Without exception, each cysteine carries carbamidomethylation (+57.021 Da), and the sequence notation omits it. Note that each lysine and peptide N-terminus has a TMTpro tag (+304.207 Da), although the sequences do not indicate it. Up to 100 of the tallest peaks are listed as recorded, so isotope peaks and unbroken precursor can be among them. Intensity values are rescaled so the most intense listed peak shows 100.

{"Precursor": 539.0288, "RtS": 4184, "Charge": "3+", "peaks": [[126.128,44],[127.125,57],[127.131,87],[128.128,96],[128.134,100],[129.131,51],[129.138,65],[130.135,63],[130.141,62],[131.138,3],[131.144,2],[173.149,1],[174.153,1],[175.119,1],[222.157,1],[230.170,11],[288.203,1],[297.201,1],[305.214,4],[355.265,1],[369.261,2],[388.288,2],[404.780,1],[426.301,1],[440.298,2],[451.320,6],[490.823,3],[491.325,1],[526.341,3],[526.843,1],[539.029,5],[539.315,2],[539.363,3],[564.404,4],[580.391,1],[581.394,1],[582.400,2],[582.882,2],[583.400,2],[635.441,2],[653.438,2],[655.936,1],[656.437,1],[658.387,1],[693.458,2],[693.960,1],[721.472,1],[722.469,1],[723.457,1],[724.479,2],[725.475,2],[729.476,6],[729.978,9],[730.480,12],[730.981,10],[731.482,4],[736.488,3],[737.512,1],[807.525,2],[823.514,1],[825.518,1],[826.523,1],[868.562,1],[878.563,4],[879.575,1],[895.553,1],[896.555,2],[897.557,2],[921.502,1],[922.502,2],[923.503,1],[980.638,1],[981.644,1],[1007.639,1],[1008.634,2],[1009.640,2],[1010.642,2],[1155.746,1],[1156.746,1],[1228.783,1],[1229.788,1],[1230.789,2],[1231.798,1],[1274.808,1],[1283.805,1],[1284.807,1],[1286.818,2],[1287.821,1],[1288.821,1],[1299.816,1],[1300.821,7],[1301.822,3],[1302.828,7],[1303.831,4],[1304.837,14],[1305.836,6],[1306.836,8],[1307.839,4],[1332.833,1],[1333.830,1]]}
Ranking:
- KAATALK | 0.99
PTMs: only the fixed ones
Calculated monoisotopic mass: 1614.0650 Da
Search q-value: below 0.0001
Source protein: Protein disulfide-isomerase A6 (PDIA6, Q15084)
Species: Homo sapiens
Ions assigned:
m/z 128.134: reporter
m/z 128.128: reporter
m/z 127.131: reporter
m/z 129.138: reporter
m/z 130.135: reporter
m/z 130.141: reporter
m/z 127.125: reporter
m/z 129.131: reporter
m/z 126.128: reporter
m/z 451.320: y1
m/z 539.029: p^3+
m/z 878.563: y6
m/z 305.214: cleaved tag
m/z 564.404: y2
m/z 490.823: b4^2+
m/z 526.341: b5^2+
m/z 539.363: p^3+ isotope
m/z 131.138: reporter
m/z 736.488: y4
m/z 807.525: y5
m/z 635.441: y3
m/z 369.261: b1^2+
m/z 582.882: b6^2+
m/z 131.144: reporter
m/z 440.298: b3^2+
m/z 526.843: b5^2+ isotope
m/z 980.638: b4
m/z 404.780: b2^2+
m/z 981.644: b4 isotope
m/z 491.325: b4^2+ isotope
m/z 737.512: b1

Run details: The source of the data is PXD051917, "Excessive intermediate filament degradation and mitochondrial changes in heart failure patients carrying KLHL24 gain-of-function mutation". The specimen is from Homo sapiens. Cleavage enzyme: trypsin. Acquired on Orbitrap Exploris 480 with HCD.